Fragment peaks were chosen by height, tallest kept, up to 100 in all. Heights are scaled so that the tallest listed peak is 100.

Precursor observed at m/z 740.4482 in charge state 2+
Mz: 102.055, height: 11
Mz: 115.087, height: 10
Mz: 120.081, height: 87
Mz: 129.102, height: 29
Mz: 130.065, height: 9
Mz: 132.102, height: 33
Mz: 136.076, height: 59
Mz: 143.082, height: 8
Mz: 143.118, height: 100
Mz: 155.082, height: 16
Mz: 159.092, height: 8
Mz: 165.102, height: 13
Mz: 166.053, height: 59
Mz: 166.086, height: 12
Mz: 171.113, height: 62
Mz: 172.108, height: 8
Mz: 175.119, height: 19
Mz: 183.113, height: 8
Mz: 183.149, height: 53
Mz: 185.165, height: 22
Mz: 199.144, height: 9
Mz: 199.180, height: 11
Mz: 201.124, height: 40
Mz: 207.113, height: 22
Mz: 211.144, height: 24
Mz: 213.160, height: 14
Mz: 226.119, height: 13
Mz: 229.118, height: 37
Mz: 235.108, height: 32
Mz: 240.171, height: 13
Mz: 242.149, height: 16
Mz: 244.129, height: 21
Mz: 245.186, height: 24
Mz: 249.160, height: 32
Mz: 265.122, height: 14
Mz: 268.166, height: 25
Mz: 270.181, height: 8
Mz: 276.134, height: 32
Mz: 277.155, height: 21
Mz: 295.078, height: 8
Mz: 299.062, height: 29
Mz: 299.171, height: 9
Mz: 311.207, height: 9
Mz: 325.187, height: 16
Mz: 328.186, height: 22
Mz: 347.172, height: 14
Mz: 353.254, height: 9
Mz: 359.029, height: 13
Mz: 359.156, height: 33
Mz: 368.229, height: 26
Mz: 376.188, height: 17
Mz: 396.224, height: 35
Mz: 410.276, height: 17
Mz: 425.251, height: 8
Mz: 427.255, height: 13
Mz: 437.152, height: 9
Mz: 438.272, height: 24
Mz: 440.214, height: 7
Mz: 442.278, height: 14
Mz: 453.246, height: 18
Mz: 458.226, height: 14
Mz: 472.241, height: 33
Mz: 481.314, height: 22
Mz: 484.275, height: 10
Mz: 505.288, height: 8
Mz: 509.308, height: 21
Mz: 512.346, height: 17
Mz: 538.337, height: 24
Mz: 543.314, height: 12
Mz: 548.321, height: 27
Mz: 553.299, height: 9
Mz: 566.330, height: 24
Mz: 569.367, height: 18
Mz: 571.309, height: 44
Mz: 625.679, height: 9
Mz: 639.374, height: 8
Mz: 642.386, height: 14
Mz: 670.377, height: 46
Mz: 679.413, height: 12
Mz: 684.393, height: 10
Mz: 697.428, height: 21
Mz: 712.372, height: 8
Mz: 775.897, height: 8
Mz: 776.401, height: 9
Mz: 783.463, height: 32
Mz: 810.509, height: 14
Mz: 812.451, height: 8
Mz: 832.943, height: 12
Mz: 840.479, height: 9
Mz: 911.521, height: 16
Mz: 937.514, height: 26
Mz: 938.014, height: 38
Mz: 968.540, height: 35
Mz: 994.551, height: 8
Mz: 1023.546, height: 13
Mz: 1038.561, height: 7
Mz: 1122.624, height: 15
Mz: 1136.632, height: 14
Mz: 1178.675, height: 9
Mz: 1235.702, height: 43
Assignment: DKDIVVIGAGPIGIL (0.99)
Modifications: none | Chemical formula: C68H118N16O20 | Precursor mass error: +7.4 ppm | Backbone bonds with an ion: 12 of 14 | Protein match: Alcohol dehydrogenase GroES domain protein (Cthe_0388, A3DCE7) | Taxon: Acetivibrio thermocellus | Observed mass: 1478.882 Da | Residues the ladder does not order: D1-K2, P11-I12
Annotation: y1 = 132.102 | y2 = 245.186 | y5 = 512.346 | y6 = 569.367 | y8 = 697.428 | y9 = 810.509 | b2 = 244.129 | b3 = 359.156 | b4 = 472.241 | b5 = 571.309 | b6 = 670.377 | b7 = 783.463 | b8 = 840.479 | b9 = 911.521 | b10 = 968.540 | b12 = 1178.675 | b13 = 1235.702 | b2-H2O = 226.119 | b5-H2O = 553.299 | a5 = 543.314 | a6 = 642.386 | internal IGA = 242.149 | internal GPI = 268.166 | internal VIG = 270.181 | internal IGAG = 299.171 | internal GPIG = 325.187 | internal DIV = 328.186 | internal DIVV = 427.255

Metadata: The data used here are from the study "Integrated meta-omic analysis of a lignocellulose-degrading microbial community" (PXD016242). Experimental condition: organism: SEM1b microbial consortium (Ruminiclostridium thermocellum, Coprothermobacter proteolyticus, Methanothermobacter thermautotrophicus and others); material: cells from culture; medium: spruce cellulose medium; time: 38 h. Enzymatic digestion was performed using trypsin. Data were collected with HCD fragmentation on Q Exactive.